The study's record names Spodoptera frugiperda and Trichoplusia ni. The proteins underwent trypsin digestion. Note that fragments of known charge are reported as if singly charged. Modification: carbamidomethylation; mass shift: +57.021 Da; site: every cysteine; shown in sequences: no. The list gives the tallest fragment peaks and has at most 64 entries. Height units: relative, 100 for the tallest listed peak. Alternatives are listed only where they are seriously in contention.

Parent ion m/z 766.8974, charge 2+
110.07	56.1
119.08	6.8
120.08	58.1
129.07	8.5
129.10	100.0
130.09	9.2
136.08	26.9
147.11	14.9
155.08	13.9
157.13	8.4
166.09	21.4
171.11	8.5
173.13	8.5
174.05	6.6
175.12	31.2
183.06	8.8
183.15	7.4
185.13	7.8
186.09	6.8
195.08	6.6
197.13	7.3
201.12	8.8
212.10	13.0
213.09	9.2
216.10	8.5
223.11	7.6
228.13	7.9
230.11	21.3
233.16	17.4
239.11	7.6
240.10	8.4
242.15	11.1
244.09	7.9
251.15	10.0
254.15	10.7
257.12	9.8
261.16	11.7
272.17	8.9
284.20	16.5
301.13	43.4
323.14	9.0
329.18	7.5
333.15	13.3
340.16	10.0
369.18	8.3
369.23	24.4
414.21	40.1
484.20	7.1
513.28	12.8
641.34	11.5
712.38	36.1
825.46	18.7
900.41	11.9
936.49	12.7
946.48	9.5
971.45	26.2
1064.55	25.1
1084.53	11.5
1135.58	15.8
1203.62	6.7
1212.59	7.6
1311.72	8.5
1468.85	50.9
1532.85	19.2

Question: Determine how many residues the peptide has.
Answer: Number of residues: 13.

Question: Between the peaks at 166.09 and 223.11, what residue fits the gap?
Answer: Observed 57.02, residue mass 57.02, matched to glycine (G).

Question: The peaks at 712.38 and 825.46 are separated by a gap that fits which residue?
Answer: The peaks are 113.08 apart, matching leucine or isoleucine (L/I) with residue mass 113.08.

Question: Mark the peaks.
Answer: [(166.09, "y1 +F"), (223.11, "y2 +G"), (301.13, "b2 +YH"), (414.21, "b3 +L"), (513.28, "b4 +V"), (641.34, "b5 +Q"), (712.38, "b6 +A"), (825.46, "b7 +I"), (333.15, "y3-H2O"), (936.49, "b8-NH3"), (1064.55, "b9-NH3"), (110.07, "Imm-H"), (120.08, "Imm-F"), (136.08, "Imm-Y")]

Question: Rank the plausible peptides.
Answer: YHLVQAIQQTQGF (99%)

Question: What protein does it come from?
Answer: Probable E3 ubiquitin-protein ligase HERC3 isoform X1 (LOC118268157, A0A9R0EBV1, Spodoptera frugiperda), residues 1050 to 1062.

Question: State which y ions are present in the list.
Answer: y1 and y2.